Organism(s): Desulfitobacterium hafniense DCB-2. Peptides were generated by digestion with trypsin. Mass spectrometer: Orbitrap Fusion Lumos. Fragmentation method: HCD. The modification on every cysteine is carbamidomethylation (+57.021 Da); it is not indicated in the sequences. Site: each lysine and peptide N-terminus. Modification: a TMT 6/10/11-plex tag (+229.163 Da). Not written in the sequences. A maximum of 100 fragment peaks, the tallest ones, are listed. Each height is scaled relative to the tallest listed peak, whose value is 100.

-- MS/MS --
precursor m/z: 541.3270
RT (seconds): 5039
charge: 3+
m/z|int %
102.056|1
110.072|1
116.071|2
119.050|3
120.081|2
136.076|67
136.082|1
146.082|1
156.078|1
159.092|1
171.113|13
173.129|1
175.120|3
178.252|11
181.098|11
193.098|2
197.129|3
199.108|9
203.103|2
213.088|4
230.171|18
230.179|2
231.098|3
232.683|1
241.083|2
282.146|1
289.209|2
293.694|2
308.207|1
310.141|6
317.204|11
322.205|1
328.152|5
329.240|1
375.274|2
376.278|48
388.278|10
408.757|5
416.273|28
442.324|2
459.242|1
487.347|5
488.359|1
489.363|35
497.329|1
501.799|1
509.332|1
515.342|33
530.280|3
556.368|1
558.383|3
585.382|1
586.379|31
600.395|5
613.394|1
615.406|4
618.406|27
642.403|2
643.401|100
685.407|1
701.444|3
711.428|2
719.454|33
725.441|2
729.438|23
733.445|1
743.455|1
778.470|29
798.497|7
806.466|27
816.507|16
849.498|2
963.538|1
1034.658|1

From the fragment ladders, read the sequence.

Neutral precursor mass: 1620.959 Da, from m/z 541.3270 at charge 3+.

Beginning at water plus a proton (19.018), read the y ions from the C-terminus:
y1 376.278: +357.260 = K(+229.16)
y2 489.363: +113.085 = L/I
y3 618.406: +129.043 = E
y4 719.454: +101.048 = T
y5 816.507: +97.053 = P
Difference between MH+ and the last y ion: 805.46 = a stretch of undetermined residues

b ladder (N-terminus first), start = proton (1.007):
b1 317.204: +316.197 = S with the terminal +229.16
b2 416.273: +99.069 = V
b3 515.342: +99.069 = V
b4 586.379: +71.037 = A
b5 643.401: +57.022 = G
b6 806.466: +163.065 = Y

The peptide in the match is SVVAGYPTEIK, at 1620.949 Da by calculation. The mass differences alone cannot distinguish L from I.

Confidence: 0.99
Fragment assignments:
* 376.278 = y1
* 489.363 = y2
* 618.406 = y3
* 719.454 = y4
* 816.507 = y5
* 408.757 = y5^2
* 317.204 = b1
* 416.273 = b2
* 515.342 = b3
* 586.379 = b4
* 643.401 = b5
* 806.466 = b6
* 600.395 = y3-18
* 701.444 = y4-18
* 798.497 = y5-18
* 497.329 = b3-18
* 289.209 = a1
* 388.278 = a2
* 487.347 = a3
* 558.383 = a4
* 615.406 = a5
* 778.470 = a6
* 171.113 = int VA
* 181.098 = int PT-18
* 199.108 = int PT
* 203.103 = int TE-28
* 213.088 = int TE-18
* 231.098 = int TE
* 310.141 = int PTE-18
* 328.152 = int PTE
* 102.056 = Imm-E
* 136.076 = Imm-Y
* 230.171 = whole tag